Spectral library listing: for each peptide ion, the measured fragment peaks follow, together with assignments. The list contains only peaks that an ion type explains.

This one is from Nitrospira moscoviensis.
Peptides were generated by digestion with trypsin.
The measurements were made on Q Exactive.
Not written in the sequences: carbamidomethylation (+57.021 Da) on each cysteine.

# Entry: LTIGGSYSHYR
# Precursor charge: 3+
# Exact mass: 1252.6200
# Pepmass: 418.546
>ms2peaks
110.071  32 immonium H
136.075  60 immonium Y
158.092  16 y1-NH3
175.118  40 y1
187.143  100 a2
197.128  24 b2-H2O
215.139  22 b2
238.124  10 y3++
281.640  9 y4++
338.182  22 y2
363.171  10 y5++
435.196  12 y7++
463.702  15 y8++
475.238  11 y3
562.272  46 y4
725.326  13 y5
926.409  58 y8
Reliability: near certain, 99%

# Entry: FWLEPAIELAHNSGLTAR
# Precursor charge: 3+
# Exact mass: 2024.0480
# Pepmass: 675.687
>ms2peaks
141.102  20 internal PA-CO
159.091  37 immonium W
169.096  65 internal PA
175.118  22 y1
215.138  19 internal LT
243.132  27 internal LE
272.174  18 internal WL-CO
282.181  24 internal PAI
300.169  8 internal WL
306.158  99 a2
314.169  9 internal AIE
330.179  7 y3-NH3
334.153  100 b2
411.222  49 internal LEPA
428.221  13 y8++
447.236  9 b3
517.309  8 y5
520.284  9 y10++
524.306  8 internal PAIEL
575.802  6 y11-H2O++
576.296  6 y11-NH3++
584.806  12 y11++
595.343  8 internal PAIELA
604.341  18 y6
641.341  17 y12++
718.381  44 y7
725.389  59 y14++
780.910  10 y15-H2O++
846.446  8 y16++
855.437  66 y8
926.475  65 y9
1039.561  38 y10
1168.602  44 y11
1281.682  13 y12
1449.774  14 y14
Reliability: near certain, 99%